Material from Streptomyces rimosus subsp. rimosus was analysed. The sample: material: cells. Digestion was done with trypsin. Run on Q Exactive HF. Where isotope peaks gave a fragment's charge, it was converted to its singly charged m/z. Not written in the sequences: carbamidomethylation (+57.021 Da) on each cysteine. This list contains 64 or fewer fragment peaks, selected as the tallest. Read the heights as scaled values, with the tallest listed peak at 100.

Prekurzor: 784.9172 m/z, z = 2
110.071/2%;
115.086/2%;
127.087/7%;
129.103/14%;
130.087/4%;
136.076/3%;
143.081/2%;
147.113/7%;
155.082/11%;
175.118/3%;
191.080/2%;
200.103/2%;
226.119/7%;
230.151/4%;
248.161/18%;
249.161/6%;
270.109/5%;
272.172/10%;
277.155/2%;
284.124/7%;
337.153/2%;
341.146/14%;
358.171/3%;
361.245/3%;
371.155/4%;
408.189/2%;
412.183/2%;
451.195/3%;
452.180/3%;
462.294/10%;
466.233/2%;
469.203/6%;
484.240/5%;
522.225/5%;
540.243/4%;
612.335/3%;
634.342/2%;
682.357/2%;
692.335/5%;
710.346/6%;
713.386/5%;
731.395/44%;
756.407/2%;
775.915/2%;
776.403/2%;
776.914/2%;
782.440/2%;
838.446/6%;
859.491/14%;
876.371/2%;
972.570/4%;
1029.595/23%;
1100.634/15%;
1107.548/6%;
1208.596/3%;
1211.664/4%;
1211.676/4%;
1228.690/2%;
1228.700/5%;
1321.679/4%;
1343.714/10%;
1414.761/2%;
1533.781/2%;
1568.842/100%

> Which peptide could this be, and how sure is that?
  GPADQAGLKPGDTITK (near certain)

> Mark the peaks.
m/z 147.113: y1
m/z 248.161: y2
m/z 361.245: y3
m/z 462.294: y4
m/z 634.342: y6
m/z 731.395: y7
m/z 859.491: y8
m/z 972.570: y9
m/z 1029.595: y10
m/z 1100.634: y11
m/z 1228.690: y12
m/z 1343.714: y13
m/z 1414.761: y14
m/z 756.407: y15 2+
m/z 155.082: b2
m/z 226.119: b3
m/z 341.146: b4
m/z 469.203: b5
m/z 540.243: b6
m/z 710.346: b8
m/z 838.446: b9
m/z 1107.548: b12
m/z 1208.596: b13
m/z 1321.679: b14
m/z 129.103: y1-H2O
m/z 130.087: y1-NH3
m/z 230.151: y2-H2O
m/z 713.386: y7-H2O
m/z 1211.664: y12-NH3
m/z 451.195: b5-H2O
m/z 452.180: b5-NH3
m/z 692.335: b8-H2O
m/z 127.087: a2
m/z 682.357: a8
m/z 775.915: parent-H2O 2+
m/z 776.403: parent-NH3 2+
m/z 1568.842: parent
m/z 200.103: int(QA)
m/z 270.109: int(PGD)
m/z 284.124: int(PAD)
m/z 371.155: int(PGDT)
m/z 412.183: int(PADQ)
m/z 484.240: int(PGDTI)